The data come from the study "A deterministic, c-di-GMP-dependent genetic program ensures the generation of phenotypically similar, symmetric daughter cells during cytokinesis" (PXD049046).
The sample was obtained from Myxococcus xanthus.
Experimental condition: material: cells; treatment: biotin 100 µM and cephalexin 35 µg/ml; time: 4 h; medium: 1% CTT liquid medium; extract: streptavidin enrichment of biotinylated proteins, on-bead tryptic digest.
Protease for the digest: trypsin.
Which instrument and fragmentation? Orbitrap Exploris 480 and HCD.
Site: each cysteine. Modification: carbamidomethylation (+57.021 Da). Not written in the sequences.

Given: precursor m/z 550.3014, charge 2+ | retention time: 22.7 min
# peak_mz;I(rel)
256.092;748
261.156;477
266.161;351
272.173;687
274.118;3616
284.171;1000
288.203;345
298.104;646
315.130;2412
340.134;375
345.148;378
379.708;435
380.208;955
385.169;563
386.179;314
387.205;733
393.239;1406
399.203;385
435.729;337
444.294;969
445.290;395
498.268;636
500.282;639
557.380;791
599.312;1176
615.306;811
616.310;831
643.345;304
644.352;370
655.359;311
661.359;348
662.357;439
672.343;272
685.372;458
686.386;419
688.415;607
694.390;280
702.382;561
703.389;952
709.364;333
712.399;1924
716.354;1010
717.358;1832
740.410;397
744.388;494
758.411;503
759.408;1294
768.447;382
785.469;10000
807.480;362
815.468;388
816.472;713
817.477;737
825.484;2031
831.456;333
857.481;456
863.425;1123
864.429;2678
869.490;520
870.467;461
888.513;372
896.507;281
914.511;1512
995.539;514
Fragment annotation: y2 = 288.203, b3-NH3 = 298.104, b3 = 315.130, y7^2 = 393.239, internal PMLG = 399.203, y4 = 444.294, y5 = 557.380, y6 = 688.415, y7-NH3 = 768.447, y7 = 785.469, y8-H2O = 896.507, y8 = 914.511
Sequences that fit:
1. NAEPMLGVIR [firm]
Modified residues: none
Theoretical neutral mass: 1098.5856 Da
Intensity explained: 34%
Cleavages seen: 6 of 9
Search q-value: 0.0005
Further peaks fit a co-eluting peptide: SWLLTVDHK, charge 2, m/z 549.80; its peaks: b2 = 274.118, y2 = 284.171, b3 = 387.205, y4 = 498.268, y5 = 599.312, y6 = 712.399, y7 = 825.484